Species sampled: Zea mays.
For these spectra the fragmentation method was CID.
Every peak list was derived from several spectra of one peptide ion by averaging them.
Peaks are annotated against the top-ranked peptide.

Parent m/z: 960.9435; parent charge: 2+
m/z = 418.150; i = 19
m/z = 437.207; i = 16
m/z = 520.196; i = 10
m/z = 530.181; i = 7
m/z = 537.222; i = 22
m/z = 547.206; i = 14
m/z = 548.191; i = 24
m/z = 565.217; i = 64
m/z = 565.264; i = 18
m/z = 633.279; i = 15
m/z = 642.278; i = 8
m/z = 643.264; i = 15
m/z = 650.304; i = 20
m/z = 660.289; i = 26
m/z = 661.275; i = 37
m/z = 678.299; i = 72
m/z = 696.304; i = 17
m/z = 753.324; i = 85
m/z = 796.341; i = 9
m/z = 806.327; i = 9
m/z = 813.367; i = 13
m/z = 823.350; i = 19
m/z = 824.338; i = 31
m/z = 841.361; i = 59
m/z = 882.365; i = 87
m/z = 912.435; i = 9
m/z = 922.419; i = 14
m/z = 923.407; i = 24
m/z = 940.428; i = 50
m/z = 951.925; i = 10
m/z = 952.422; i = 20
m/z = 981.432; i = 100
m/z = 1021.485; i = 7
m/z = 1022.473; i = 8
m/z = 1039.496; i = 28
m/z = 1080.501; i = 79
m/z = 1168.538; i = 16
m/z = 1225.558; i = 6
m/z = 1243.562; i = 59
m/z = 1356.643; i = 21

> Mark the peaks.
b4 at 418.150; y3 at 437.207; a5 at 537.222; b5-18 at 547.206; b5-17 at 548.191; b5 at 565.217; y4 at 565.264; a6 at 650.304; b6-18 at 660.289; b6-17 at 661.275; b6 at 678.299; y5 at 696.304; y6 at 753.324; a7 at 813.367; b7-18 at 823.350; b7-17 at 824.338; b7 at 841.361; y7 at 882.365; a8 at 912.435; b8-18 at 922.419; b8-17 at 923.407; b8 at 940.428; parent-18^2 at 951.925; parent-17^2 at 952.422; y8 at 981.432; b9-18 at 1021.485; b9-17 at 1022.473; b9 at 1039.496; y9 at 1080.501; b10 at 1168.538; b11 at 1225.558; y10 at 1243.562

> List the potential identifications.
- SSENFLYVVEGMQFDR (confident, 99%)